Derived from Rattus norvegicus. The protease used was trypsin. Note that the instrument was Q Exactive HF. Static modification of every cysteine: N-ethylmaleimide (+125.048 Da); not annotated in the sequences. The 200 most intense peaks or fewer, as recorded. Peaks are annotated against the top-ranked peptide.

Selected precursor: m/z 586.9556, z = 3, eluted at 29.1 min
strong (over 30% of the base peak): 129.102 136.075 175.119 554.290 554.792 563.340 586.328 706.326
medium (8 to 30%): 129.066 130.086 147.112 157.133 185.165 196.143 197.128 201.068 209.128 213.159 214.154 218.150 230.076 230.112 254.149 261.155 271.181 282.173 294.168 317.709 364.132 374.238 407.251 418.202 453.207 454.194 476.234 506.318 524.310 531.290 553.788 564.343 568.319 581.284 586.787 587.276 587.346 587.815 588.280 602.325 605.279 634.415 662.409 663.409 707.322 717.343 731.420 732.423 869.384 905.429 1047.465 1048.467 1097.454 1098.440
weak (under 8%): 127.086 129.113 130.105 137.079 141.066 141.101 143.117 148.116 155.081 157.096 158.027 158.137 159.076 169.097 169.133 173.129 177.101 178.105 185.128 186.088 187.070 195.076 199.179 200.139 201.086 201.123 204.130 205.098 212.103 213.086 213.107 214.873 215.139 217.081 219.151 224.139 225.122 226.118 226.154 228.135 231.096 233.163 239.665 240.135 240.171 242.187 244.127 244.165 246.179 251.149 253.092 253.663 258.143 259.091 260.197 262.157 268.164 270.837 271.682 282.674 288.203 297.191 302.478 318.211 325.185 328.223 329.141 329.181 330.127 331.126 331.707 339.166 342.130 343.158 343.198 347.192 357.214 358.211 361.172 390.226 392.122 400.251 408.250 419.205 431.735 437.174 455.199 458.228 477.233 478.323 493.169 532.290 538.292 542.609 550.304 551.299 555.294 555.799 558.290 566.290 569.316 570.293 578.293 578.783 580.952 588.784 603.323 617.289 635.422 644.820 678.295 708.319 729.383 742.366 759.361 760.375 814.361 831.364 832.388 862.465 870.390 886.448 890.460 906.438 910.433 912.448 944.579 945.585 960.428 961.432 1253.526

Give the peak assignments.
  175.119 y1
  418.202 y3
  531.290 y4
  602.325 y5
  717.343 y6
  960.428 y8
  1047.465 y9
  644.820 y11++
  759.361 y13++
  814.361 y7-NH3
  224.139 b2-H2O
  225.122 b2-NH3
  339.166 b3-NH3
  453.207 b4-H2O
  454.194 b4-NH3
  566.290 b5-H2O
  214.154 a2
  580.952 precursor-H2O+++
  129.113 imm(R)
  419.205 y3 isotope
  455.199 b4-NH3 isotope
  532.290 y4 isotope
  581.284 precursor-H2O+++ isotope
  603.323 y5 isotope
  961.432 y8 isotope
  1048.467 y9 isotope

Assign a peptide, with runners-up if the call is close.
  QINDLKSENDALNER, probability 90%

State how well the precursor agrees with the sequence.
Error in ppm: -5.4 (calculated m/z 586.9587).

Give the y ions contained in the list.
y1, y3, y4, y5, y6, y8, y9, y11 and y13.

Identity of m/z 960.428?
The identity of the m/z 960.428 peak is y8: the last 8 residues (ENDALNER), charge 1+.

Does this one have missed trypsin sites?
1, namely after K6.